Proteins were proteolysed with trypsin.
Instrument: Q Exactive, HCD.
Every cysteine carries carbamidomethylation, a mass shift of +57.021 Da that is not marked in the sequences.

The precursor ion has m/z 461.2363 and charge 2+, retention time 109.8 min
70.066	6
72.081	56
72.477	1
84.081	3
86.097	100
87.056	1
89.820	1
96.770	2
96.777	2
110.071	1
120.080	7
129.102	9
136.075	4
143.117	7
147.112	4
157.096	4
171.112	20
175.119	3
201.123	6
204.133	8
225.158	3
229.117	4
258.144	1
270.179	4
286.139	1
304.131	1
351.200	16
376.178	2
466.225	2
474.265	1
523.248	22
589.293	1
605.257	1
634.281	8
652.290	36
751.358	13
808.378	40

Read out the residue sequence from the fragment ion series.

For precursor m/z 461.2363 and charge 2+: neutral mass 920.458 Da.

Reading the y ions from the C-terminus, with water plus a proton (19.018) as the start:
y1 147.112: +128.094 = K
y2 204.133: +57.021 = G
y3 351.200: +147.067 = F
y4 466.225: +115.025 = D
y5 523.248: +57.023 = G
y6 652.290: +129.042 = E
y7 751.358: +99.068 = V
y8 808.378: +57.020 = G
What is left from the last y ion to MH+: 113.09 = L/I

The b series is read from the N-terminus and starts from a proton (1.007):
b2 171.112: +170.105 = possibly A + V, or G + L/I
b3 270.179: +99.067 = V

The peptide matched here is LGVEGDFGK; its mass is calculated as 920.460 Da. The steps do not tell L from I, so the letters chosen there are not shown by the ladders.

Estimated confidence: secure
Peaks accounted for:
imm. V	72.081
imm. K-NH3	84.081
imm. L/I	86.097
imm. F	120.080
y1-H2O	129.102
a2	143.117
y1	147.112
internal GV	157.096
b2	171.112
internal VE-CO	201.123
y2	204.133
internal VE	229.117
b3	270.179
internal GVE	286.139
y3	351.200
y7^2	376.178
y4	466.225
y5	523.248
y6-H2O	634.281
y6	652.290
y7	751.358
y8	808.378